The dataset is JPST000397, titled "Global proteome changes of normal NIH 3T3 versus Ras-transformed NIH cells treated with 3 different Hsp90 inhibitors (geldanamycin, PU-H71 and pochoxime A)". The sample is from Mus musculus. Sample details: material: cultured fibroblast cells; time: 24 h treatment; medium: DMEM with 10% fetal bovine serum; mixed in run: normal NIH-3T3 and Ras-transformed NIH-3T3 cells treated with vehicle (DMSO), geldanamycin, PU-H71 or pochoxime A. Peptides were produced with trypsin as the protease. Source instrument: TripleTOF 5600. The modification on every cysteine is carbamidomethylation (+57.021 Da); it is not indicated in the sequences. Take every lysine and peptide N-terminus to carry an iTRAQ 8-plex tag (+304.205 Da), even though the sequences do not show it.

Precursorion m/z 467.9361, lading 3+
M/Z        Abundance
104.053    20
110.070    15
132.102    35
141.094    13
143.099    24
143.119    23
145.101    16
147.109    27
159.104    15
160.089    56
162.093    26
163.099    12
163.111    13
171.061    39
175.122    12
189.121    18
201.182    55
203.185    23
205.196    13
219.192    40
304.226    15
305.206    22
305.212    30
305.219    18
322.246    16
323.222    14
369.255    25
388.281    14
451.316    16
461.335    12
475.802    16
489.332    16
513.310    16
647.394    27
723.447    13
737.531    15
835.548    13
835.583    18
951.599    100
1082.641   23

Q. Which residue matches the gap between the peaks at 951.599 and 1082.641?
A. Gap 131.042: methionine (M), residue mass 131.040.

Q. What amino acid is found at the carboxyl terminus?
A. Leucine or isoleucine [L/I].

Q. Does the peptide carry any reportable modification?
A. No, there is none to report.

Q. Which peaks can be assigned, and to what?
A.
132.10,y1
189.12,y2
369.26,b1(2+)
951.60,b3
1082.64,b4
104.05,imm. M
305.21,cleaved tag

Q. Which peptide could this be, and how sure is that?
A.
1. KVDMMGL (prob. 0.99)

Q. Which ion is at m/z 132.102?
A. Peak at m/z 132.102, assigned y1: the last residue (L), charge 1+.

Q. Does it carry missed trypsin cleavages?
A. The number of missed sites is 1: after K1.

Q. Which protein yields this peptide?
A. HAUS augmin-like complex subunit 1 (Haus1, Q8BHX1), residues 272 to 278.